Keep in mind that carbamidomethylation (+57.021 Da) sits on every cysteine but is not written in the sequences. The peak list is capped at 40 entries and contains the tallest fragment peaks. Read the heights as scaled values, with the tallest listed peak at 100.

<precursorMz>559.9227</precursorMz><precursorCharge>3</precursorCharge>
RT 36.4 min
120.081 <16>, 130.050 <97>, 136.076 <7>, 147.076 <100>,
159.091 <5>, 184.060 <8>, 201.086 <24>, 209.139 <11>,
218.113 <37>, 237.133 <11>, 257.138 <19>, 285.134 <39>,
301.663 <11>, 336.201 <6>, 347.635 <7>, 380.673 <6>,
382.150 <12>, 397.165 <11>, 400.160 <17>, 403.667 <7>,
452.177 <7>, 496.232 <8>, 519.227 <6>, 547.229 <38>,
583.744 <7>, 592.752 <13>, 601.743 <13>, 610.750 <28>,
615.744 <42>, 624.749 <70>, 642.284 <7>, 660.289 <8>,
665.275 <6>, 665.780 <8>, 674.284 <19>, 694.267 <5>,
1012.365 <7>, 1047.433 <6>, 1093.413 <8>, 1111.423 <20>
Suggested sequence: HFDFM(+15.99)GTCVHVLAQ
How sure: confident
Calculated mass: 1676.7439 Da
Error: +1.4 ppm
Bond coverage: 10 of 13
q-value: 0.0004
Species: Mus musculus
Measured neutral mass: 1676.746 Da
Peak identities:
147.076 y1+
218.113 y2+
285.134 b2+
400.160 b3+
547.229 b4+
694.267 b5+
347.635 b5++
1012.365 b8+
1111.423 b9+
624.749 b10++
674.284 b11++
130.050 y1-NH3+
201.086 y2-NH3+
382.150 b3-H2O+
1047.433 b9-CH4SO+
1093.413 b9-H2O+
615.744 b10-H2O++
665.275 b11-H2O++
257.138 a2+
209.139 int VH-CO
237.133 int VH
336.201 int VHV
397.165 int CVH
496.232 int CVHV
120.081 imm F
665.780 b11-H2O++ iso1

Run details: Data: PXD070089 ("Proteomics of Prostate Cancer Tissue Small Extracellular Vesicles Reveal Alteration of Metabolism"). The sample was obtained from Mus musculus. Experimental condition: material: prostate tissue small extracellular vesicles; extract: ultracentrifugation with iodixanol density cushion. Proteolysis: trypsin. Instrument: Q Exactive HF (fragmentation by HCD).